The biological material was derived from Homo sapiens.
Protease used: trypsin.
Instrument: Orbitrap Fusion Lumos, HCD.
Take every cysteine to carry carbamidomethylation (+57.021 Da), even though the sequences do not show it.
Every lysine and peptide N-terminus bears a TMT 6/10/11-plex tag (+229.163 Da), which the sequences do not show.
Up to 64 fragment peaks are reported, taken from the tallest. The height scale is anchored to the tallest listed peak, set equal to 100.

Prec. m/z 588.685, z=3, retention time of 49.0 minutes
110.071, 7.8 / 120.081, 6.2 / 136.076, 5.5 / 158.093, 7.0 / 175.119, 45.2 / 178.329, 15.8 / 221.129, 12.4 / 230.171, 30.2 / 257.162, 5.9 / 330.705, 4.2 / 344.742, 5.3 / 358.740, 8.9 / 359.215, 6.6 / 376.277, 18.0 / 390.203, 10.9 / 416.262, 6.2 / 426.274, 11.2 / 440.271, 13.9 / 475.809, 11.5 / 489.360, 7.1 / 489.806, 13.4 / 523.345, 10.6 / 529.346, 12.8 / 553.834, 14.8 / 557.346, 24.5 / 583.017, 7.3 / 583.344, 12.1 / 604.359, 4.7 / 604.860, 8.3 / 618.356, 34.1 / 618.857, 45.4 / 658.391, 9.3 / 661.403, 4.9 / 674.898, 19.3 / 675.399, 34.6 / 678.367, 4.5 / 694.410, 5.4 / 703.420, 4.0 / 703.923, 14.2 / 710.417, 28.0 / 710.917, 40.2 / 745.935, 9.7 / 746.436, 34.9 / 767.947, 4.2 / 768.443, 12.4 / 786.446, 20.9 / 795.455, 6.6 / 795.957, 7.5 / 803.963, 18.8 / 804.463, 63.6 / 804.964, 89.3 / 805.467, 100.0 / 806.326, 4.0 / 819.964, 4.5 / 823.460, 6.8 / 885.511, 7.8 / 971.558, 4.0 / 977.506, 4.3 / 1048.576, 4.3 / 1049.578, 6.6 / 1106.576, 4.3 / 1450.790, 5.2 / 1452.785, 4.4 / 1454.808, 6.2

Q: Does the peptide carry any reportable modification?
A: No modification to report.

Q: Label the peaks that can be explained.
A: 175.119 (y1); 416.262 (y4); 529.346 (y5); 658.391 (y6); 786.446 (y7); 885.511 (y8); 1048.576 (y9); 703.420 (y10++); 359.215 (b1); 358.740 (b2++); 440.271 (b3++); 489.806 (b4++); 553.834 (b5++); 618.356 (b6++); 674.898 (b7++); 710.417 (b8++); 745.935 (b9++); 158.093 (y1-NH3); 257.162 (y2-NH3); 768.443 (y7-H2O); 694.410 (y10-H2O++); 136.076 (imm Y); 230.171 (tag ion); 618.857 (b6++ M+1); 710.917 (b8++ M+1)

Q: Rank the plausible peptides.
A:
- EKYVQELAAVR - 0.99